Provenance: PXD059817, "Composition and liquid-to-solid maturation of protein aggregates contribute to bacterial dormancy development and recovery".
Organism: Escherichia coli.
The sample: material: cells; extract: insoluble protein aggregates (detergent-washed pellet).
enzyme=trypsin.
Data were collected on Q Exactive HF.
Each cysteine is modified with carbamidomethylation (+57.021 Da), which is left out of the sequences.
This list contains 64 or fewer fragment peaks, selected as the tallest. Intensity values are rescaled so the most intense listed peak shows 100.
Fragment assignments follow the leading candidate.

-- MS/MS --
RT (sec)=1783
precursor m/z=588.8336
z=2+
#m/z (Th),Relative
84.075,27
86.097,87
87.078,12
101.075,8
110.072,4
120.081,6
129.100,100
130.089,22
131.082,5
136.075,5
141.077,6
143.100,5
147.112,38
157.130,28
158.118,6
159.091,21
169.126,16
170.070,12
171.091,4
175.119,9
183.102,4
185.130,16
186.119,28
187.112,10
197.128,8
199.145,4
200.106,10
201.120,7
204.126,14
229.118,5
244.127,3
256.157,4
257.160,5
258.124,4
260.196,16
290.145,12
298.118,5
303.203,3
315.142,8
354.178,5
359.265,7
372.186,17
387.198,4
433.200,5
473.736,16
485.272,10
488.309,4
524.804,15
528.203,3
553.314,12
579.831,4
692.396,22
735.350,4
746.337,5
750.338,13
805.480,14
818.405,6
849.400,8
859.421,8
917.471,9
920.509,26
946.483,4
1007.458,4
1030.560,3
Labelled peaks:
147.112  y1 +K
260.196  y2 +I
359.265  y3 +V
488.309  y4 +E
692.396  y6 +GF
805.480  y7 +L
920.509  y8 +D
524.804  y9(2+) +K
553.314  y10(2+) +G
257.160  b3 +AGK
372.186  b4 +D
485.272  b5 +L
818.405  b8 +GFE
917.471  b9 +V
1030.560  b10 +I
129.100  y1-H2O
354.178  b4-H2O
579.831  p-H2O(2+)
86.097  immonium L/I
120.081  immonium F
Putative peptide: AGKDLGFEVIK
Estimated confidence: 99%
Lower-ranked matches: none
Modified residues: none; Molecular formula: C54H89N13O16; Monoisotopic mass: 1175.6550 Da; Mass error: -2.0 ppm; Bond coverage: 9 of 10; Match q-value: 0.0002; Protein match: L-arabinose-binding periplasmic protein (araF, P02924); Taxon: Escherichia coli; Residues whose order the peaks leave open: G6-F7